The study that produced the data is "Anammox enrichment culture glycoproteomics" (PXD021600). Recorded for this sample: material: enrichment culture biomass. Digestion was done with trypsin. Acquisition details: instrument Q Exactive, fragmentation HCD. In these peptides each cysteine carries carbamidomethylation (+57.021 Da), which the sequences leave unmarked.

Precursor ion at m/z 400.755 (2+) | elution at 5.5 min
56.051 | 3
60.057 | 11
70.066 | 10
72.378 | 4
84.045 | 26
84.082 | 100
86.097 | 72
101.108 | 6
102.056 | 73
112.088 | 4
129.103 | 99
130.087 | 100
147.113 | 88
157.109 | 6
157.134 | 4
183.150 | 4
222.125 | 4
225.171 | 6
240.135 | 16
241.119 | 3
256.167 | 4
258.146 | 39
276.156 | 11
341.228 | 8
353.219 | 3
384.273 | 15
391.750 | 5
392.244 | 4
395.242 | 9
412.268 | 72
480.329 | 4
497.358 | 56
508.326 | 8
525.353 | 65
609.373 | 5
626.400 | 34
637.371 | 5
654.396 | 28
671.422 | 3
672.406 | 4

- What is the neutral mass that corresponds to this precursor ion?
  Taking the proton mass 1.00728 off the m/z and then multiplying by 2 gives 799.495 Da.

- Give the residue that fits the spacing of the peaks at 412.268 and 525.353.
  Observed 113.085, residue mass 113.084, matched to leucine or isoleucine (L/I).

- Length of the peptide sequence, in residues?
  It has 7 residues.

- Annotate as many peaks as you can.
  147.113	y1
276.156	y2
341.228	b3
412.268	b4
525.353	b5
654.396	b6
129.103	y1-H2O
130.087	y1-NH3
258.146	y2-H2O
395.242	b4-NH3
508.326	b5-NH3
637.371	b6-NH3
384.273	a4
497.358	a5
626.400	a6
391.750	precursor-H2O++
392.244	precursor-NH3++
256.167	int(LAA)
84.045	imm. E-H2O
84.082	imm. K-NH3
86.097	imm. L/I
101.108	imm. K
102.056	imm. E
112.088	imm. R-NH3

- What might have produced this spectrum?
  {"RLAALEK": "very strong"}

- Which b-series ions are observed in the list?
  b3, b4, b5 and b6.

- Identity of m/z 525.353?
  Peak m/z 525.353 -> b5: the first 5 residues (RLAAL), charge 1+.